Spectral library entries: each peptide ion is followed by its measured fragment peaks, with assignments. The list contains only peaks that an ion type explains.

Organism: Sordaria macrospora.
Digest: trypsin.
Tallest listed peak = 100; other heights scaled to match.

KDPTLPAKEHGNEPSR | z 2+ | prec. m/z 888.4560
226.118 / 2 (b2-H2O),
244.129 / 7 (b2),
294.181 / 5 (int. PTL-H2O),
296.125 / 2 (int. DPT-H2O),
297.192 / 1 (int. PAK),
312.191 / 4 (int. PTL),
314.134 / 3 (int. DPT),
341.182 / 1 (b3),
359.202 / 8 (y3),
427.218 / 1 (int. DPTL),
527.318 / 1 (a5),
537.308 / 3 (b5-H2O),
555.313 / 15 (b5),
611.303 / 11 (y11++),
659.307 / 4 (y6),
667.847 / 4 (y12++),
757.887 / 1 (b14++),
766.891 / 71 (y14++),
796.373 / 9 (y7),
824.407 / 6 (y15++),
879.450 / 4 (precursor-H2O++),
879.935 / 2 (precursor-NH3++),
925.413 / 10 (y8),
980.552 / 1 (b9),
1053.500 / 5 (y9),
1124.540 / 5 (y10),
1204.575 / 2 (y11-NH3),
1221.602 / 100 (y11),
1334.677 / 6 (y12),
1417.702 / 3 (b13),
1532.780 / 6 (y14)
ID confidence: very high

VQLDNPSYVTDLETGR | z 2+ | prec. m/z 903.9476
136.076 / 7 (imm(Y)),
175.119 / 3 (y1),
200.140 / 2 (a2),
201.124 / 4 (int. VT),
211.107 / 11 (b2-NH3),
223.108 / 8 (int. SY-CO),
228.134 / 44 (b2),
229.117 / 2 (int. LD),
232.140 / 2 (y2),
251.102 / 13 (int. SY),
333.188 / 7 (y3),
341.219 / 6 (b3),
343.160 / 7 (int. LDN),
350.172 / 3 (int. SYV),
357.177 / 5 (int. QLD),
451.219 / 2 (int. SYVT),
456.246 / 5 (b4),
462.228 / 6 (y4),
553.263 / 7 (b5-NH3),
570.286 / 4 (b5),
575.314 / 22 (y5),
619.306 / 3 (y11++),
690.346 / 8 (y6),
791.388 / 28 (y7),
890.454 / 29 (y8),
1053.516 / 19 (y9),
1140.550 / 14 (y10),
1219.581 / 6 (y11-H2O),
1237.609 / 100 (y11),
1334.628 / 2 (y12-NH3),
1351.638 / 26 (y12),
1466.683 / 30 (y13),
1579.760 / 27 (y14)
ID confidence: very high

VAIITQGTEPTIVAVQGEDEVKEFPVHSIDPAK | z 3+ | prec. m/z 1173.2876
284.197 / 49 (b3),
315.202 / 24 (y3),
369.285 / 8 (a4),
385.245 / 8 (int. TIVA),
397.281 / 8 (b4),
411.261 / 3 (int. PTIV),
430.228 / 4 (y4),
480.317 / 7 (b5-H2O),
482.298 / 3 (int. PTIVA),
498.328 / 5 (b5),
626.387 / 4 (b6),
630.346 / 7 (y6),
649.330 / 3 (int. PVHSID),
683.412 / 3 (b7),
767.407 / 11 (y7),
895.490 / 4 (b9-H2O),
963.528 / 20 (y9),
1110.591 / 12 (y10),
1239.634 / 10 (y11),
1367.703 / 9 (y25++),
1437.718 / 4 (y27-H2O++),
1446.723 / 11 (y27++),
1447.213 / 35 (y27++ iso1),
1552.774 / 6 (y29-NH3++),
1561.284 / 6 (y29++),
1595.855 / 5 (y14),
1879.912 / 4 (y17-NH3),
1896.925 / 11 (y17),
2006.967 / 10 (y18-H2O),
2024.980 / 6 (y18),
2124.036 / 4 (y19),
2195.099 / 13 (y20),
2294.157 / 12 (y21),
2587.340 / 8 (y24-H2O),
2605.338 / 100 (y24),
2716.359 / 5 (y25-H2O),
3003.447 / 29 (y28-NH3)
ID confidence: very high

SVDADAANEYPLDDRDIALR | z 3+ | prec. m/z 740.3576
159.113 / 100 (a2),
175.118 / 13 (y1),
187.071 / 9 (int. DA),
187.107 / 29 (b2),
244.092 / 3 (int. NE),
284.124 / 1 (b3-H2O),
288.202 / 1 (y2),
302.098 / 10 (int. DAD),
302.134 / 25 (b3),
315.129 / 1 (int. ANE),
359.241 / 1 (y3),
372.228 / 1 (y6++),
373.132 / 3 (int. DADA),
470.187 / 4 (b5-H2O),
472.324 / 22 (y4),
488.195 / 2 (b5),
587.347 / 2 (y5),
738.376 / 2 (y12++),
743.449 / 8 (y6),
795.398 / 3 (y13++),
841.454 / 2 (y7-NH3),
858.476 / 19 (y7),
866.427 / 10 (y15++),
923.943 / 2 (y16++),
959.473 / 2 (y17++),
1008.472 / 3 (y18-NH3++),
1016.971 / 8 (y18++),
1166.614 / 9 (y10-NH3),
1183.644 / 4 (y10),
1346.711 / 12 (y11),
1660.821 / 18 (y14)
ID confidence: very high